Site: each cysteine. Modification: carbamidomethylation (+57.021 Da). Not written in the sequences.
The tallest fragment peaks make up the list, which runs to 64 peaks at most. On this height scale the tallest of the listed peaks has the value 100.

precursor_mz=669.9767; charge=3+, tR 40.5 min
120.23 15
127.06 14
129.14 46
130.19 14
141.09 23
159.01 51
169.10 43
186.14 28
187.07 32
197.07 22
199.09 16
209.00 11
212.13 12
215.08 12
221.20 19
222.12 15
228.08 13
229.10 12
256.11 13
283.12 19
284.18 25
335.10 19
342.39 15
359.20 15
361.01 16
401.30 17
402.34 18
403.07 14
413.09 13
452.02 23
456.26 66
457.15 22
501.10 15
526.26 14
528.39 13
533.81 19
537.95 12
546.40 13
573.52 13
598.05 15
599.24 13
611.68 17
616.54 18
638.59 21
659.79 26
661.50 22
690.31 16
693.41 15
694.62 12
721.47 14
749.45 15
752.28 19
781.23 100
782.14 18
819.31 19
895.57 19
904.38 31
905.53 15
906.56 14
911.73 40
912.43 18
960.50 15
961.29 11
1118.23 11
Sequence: GEGGFGGERGPSTSFEPPSR - almost certain, 99%
Elemental formula: C85H126N26O31
Monoisotopic mass: 2006.9082 Da
Error: +0.0 ppm
Bonds covered: 9 of 19
Organism: Mycolicibacterium smegmatis
Order not shown by the fragments: G1-E2, G3-F5, G7-E8, R9-G10, S12-T13, S14-E16, P18-R20
Ion assignments:
359.20 y3
456.26 y4
819.31 y7
659.79 y12 2+
752.28 y14 2+
781.23 y15 2+
911.73 y18 2+
187.07 b2
904.38 b10
501.10 b11 2+
169.10 b2-H2O
283.12 b4-H2O
159.01 a2
120.23 Imm-F
457.15 y4 isotope
905.53 b10 isotope

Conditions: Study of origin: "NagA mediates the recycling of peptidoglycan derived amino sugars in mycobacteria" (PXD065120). Material from Mycolicibacterium smegmatis was analysed. Sample conditions: material: whole cells; medium: Middlebrook 7H9; time: mid-exponential phase (OD600 0.8); genotype: nagA deletion mutant. Protein cleavage by trypsin. The data come from Orbitrap Fusion. Fragment tolerance: 0.5 m/z.